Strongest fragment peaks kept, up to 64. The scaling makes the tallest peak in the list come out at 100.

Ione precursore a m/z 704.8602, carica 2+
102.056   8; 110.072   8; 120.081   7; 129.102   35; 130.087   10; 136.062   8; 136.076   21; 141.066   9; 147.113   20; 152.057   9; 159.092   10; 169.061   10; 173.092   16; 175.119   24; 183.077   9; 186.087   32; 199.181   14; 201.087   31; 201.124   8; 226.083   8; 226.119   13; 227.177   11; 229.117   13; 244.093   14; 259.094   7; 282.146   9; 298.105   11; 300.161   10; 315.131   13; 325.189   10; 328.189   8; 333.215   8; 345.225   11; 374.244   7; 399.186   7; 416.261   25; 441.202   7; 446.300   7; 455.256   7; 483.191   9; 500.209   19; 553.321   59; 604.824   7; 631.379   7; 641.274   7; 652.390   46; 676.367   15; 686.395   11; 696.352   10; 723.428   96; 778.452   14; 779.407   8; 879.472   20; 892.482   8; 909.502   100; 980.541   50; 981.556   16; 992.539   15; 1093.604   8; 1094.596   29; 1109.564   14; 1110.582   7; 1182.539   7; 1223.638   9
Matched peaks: y1 +K at 147.113 | y3 +NL at 374.244 | y5 +KE at 631.379 | y6 +F at 778.452 | y7 +M at 909.502 | y7^2+ at 455.256 | y8 +A at 980.541 | y9 +E at 1109.564 | y10^2+ +V at 604.824 | b2 +EA at 201.087 | b3 +V at 300.161 | y1-H2O at 129.102 | y1-NH3 at 130.087 | y7-NH3 at 892.482 | b2-H2O at 183.077 | b3-H2O at 282.146 | a1 at 102.056 | a2 at 173.092 | parent-NH3^2+ at 696.352 | immonium F at 120.081
Putative peptide: EAVEAMFKENLK (confidence 99%)
PTMs: none; Matched intensity: 35%; Bonds covered: 8 of 11; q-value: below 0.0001; Source protein: GMP synthase [glutamine-hydrolyzing] (guaA, A0AAI8MMW1); Taxon: Helicobacter cinaedi; Observed mass: 1407.706 Da; Residues whose order the peaks leave open: E1-A2, K8-E9, N10-L11

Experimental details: The sample under study is from Helicobacter cinaedi CCUG 18818 = ATCC BAA-847. Experimental condition: strain: ATCC BAA-847. The digest was prepared with trypsin. These spectra were measured on Q Exactive HF.